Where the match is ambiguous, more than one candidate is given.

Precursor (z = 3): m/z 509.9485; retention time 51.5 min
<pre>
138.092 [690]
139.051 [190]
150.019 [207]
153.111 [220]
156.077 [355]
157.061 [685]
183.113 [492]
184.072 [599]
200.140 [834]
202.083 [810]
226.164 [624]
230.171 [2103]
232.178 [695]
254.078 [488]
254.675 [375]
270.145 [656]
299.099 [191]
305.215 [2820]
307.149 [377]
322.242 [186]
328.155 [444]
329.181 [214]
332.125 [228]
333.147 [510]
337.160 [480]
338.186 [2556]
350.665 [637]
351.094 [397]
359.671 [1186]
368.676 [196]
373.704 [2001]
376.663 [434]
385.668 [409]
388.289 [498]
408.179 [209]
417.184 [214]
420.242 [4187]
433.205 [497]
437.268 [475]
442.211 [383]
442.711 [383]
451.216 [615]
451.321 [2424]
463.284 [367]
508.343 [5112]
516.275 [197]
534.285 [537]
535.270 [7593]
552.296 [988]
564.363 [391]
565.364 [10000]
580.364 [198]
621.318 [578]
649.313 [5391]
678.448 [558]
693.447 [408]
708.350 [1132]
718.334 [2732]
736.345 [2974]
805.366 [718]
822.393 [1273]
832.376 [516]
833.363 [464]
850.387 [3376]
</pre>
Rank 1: (tmtpro)-DDNSNLGGK(tmtpro) 99%
Formula: C51[13C]14H108N14[15N]4O23 | Calculated mass: 1526.8186 Da | Precursor mass error: +3.3 ppm | Cleavages seen: 8 of 8 | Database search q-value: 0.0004 | From protein: Secretogranin-3 (Scg3, P47868) | Protein's organism: Rattus norvegicus | Measured neutral mass: 1526.824 Da
Fragment ions: y1 451.321 | y1++ 226.164 | y2 508.343 | y2++ 254.675 | y3 565.364 | y4 678.448 | b1 420.242 | b2 535.270 | b3 649.313 | b4 736.345 | b5 850.387 | b4-H2O 718.334 | b5-H2O 832.376 | b5-NH3 833.363 | a3 621.318 | a4 708.350 | a5 822.393 | int. NS-H2O 184.072 | int. NS 202.083 | tag ion 305.215

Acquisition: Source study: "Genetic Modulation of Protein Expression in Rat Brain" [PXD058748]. Source species: Rattus norvegicus. The sample: material: whole brain. Enzyme used for proteolysis: trypsin. Acquisition details: instrument Orbitrap Fusion, fragmentation HCD.